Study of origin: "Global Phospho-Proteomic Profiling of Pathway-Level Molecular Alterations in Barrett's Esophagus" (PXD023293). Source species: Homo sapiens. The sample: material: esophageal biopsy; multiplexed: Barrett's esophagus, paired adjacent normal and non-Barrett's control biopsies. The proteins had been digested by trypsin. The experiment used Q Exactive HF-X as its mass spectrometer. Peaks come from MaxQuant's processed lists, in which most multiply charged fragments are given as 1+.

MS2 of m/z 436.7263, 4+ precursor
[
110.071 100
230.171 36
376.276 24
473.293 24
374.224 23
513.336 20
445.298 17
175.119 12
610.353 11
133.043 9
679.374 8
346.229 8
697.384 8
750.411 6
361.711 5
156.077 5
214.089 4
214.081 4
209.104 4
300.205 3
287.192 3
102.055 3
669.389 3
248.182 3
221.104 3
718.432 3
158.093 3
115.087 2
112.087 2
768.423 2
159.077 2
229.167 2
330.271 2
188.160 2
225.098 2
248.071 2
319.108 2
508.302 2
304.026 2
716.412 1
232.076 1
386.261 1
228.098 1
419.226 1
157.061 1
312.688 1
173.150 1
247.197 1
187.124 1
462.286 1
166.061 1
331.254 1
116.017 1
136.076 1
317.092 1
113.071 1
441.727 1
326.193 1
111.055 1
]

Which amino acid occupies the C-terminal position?
K (lysine).

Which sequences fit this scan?
(tmt)-GSVHSAC(cam)SSEHK(tmt), probability 99%

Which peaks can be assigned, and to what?
102.055 immonium E
110.071 immonium H
133.043 immonium C(cam)
159.077 int. SA
225.098 int. HS
230.171 tag ion
232.076 int. AC(cam)
248.071 int. C(cam)S
287.192 b1+
312.688 y3-H2O++
319.108 int. SAC(cam)
346.229 a2+
374.224 b2+
376.276 y1+
445.298 a3+
473.293 b3+
513.336 y2+
610.353 b4+
669.389 a5+
679.374 b5-H2O+
697.384 b5+
750.411 b6-H2O+
768.423 b6+

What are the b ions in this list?
b1, b2, b3, b4, b5 and b6.